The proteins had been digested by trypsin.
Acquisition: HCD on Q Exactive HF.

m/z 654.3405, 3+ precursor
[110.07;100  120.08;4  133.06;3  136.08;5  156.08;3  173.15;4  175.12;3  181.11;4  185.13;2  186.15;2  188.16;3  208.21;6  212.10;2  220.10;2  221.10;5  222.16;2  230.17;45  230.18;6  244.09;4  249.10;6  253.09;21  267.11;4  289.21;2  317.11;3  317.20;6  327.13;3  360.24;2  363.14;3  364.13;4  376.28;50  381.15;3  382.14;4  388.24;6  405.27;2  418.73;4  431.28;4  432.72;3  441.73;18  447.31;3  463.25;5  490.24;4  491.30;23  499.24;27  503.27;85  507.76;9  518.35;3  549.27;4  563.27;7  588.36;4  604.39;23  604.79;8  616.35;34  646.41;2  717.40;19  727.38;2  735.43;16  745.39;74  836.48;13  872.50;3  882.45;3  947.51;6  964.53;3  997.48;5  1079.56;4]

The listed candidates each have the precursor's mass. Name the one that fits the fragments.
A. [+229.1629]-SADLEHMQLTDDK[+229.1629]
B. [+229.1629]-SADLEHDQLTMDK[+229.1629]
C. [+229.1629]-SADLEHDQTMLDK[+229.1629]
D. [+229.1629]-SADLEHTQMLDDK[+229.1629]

C - [+229.1629]-SADLEHDQTMLDK[+229.1629].

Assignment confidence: confident
Fragment ions: 376.28 -> y(1) | 491.30 -> y(2) | 604.39 -> y(3) | 735.43 -> y(4) | 836.48 -> y(5) | 964.53 -> y(6) | 1079.56 -> y(7) | 317.20 -> b(1) | 388.24 -> b(2) | 503.27 -> b(3) | 616.35 -> b(4) | 745.39 -> b(5) | 882.45 -> b(6) | 441.73 -> b(6)(2+) | 997.48 -> b(7) | 499.24 -> b(7)(2+) | 563.27 -> b(8)(2+) | 947.51 -> y(6)-NH3 | 727.38 -> b(5)-H2O | 432.72 -> b(6)-H2O(2+) | 490.24 -> b(7)-H2O(2+) | 604.79 -> b(9)-H2O(2+) | 289.21 -> a(1) | 360.24 -> a(2) | 588.36 -> a(4) | 717.40 -> a(5) | 244.09 -> internal DQ | 249.10 -> internal EH-H2O | 253.09 -> internal HD | 267.11 -> internal EH | 364.13 -> internal EHD-H2O | 381.15 -> internal HDQ | 382.14 -> internal EHD | 110.07 -> Imm-H | 230.17 -> intact tag